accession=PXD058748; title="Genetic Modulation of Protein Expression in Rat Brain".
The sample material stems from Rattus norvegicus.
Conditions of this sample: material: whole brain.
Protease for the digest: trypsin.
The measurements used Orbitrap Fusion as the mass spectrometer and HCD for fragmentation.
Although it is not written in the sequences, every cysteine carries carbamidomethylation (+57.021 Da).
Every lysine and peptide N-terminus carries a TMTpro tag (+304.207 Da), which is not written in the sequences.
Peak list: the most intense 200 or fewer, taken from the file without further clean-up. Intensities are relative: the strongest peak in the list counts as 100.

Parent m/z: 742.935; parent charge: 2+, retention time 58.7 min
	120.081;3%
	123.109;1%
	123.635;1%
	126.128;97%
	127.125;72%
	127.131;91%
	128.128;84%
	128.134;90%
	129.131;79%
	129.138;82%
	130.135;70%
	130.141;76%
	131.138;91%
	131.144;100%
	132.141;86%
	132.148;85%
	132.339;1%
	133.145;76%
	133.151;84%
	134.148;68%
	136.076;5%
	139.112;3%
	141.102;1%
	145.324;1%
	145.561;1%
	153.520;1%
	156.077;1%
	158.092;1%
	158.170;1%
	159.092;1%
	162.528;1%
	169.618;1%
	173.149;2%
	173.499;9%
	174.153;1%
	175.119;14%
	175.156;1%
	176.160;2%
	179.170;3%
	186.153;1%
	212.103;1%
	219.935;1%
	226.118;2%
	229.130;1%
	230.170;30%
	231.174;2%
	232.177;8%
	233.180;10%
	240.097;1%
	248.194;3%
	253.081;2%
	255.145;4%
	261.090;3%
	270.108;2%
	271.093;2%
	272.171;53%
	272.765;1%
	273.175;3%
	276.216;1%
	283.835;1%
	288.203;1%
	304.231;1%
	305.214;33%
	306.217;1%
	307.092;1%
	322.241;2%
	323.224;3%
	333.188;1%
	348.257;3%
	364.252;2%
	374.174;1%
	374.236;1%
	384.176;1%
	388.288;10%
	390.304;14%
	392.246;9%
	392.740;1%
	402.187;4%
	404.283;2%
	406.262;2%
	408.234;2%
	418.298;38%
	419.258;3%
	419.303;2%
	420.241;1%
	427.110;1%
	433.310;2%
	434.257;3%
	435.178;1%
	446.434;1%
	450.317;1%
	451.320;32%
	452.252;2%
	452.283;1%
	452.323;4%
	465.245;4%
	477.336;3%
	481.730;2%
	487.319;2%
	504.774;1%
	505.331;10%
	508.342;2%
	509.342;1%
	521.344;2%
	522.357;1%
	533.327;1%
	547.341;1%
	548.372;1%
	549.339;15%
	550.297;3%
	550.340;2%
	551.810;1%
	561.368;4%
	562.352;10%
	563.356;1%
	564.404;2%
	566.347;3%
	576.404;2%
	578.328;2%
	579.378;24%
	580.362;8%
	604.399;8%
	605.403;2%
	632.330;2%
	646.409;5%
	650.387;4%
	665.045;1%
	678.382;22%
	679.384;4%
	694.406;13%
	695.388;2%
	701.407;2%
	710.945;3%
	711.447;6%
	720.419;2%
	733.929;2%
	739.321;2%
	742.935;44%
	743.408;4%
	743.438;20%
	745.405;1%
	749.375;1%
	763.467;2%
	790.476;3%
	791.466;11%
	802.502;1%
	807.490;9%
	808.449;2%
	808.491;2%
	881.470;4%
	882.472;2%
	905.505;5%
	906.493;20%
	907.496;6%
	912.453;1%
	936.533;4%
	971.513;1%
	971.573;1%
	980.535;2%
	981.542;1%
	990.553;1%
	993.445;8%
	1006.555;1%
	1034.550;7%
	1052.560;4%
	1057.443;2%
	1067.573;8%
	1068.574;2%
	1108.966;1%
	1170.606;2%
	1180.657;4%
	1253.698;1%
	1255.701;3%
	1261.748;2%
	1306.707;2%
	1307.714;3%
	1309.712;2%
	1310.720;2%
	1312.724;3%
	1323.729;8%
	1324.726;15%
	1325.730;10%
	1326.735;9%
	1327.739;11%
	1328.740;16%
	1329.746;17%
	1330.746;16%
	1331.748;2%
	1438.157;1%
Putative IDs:
1. LMEIDQK | firm
Mods: only the fixed ones; Formula: C53[13C]14H115N11[15N]4O19S; Theoretical neutral mass: 1483.8565 Da; Explained intensity: 77%; Bond coverage: 6 of 6; Source protein: Engulfment and cell motility 1 (Elmo1, G8CYZ7); Location: 21-27; Organism: Rattus norvegicus; Observed mass: 1483.855 Da; Residues the ladder does not order: none
Labelled peaks: reporter 126.128 | reporter 127.125 | reporter 127.131 | reporter 128.128 | reporter 128.134 | reporter 129.131 | reporter 129.138 | reporter 130.135 | reporter 130.141 | reporter 131.138 | reporter 131.144 | reporter 132.141 | reporter 132.148 | reporter 133.145 | reporter 133.151 | reporter 134.148 | whole tag 305.214 | whole tag+i 306.217 | internal-MEI 374.174 | a1 390.304 | b1 418.298 | b1+i 419.303 | y1-H2O 433.310 | y1 451.320 | y1+i 452.323 | a2 521.344 | b2 549.339 | b2+i 550.340 | y2-H2O 561.368 | y2-NH3 562.352 | y2-NH3+i 563.356 | y2 579.378 | a3 650.387 | b3 678.382 | b3+i 679.384 | y3 694.406 | parent-H2O^2 733.929 | parent^2 742.935 | parent^2+i 743.438 | a4 763.467 | b4 791.466 | y4 807.490 | y4+i 808.491 | b5 906.493 | b5+i 907.496 | y5 936.533 | a6 1006.555 | b6 1034.550 | y6 1067.573 | y6+i 1068.574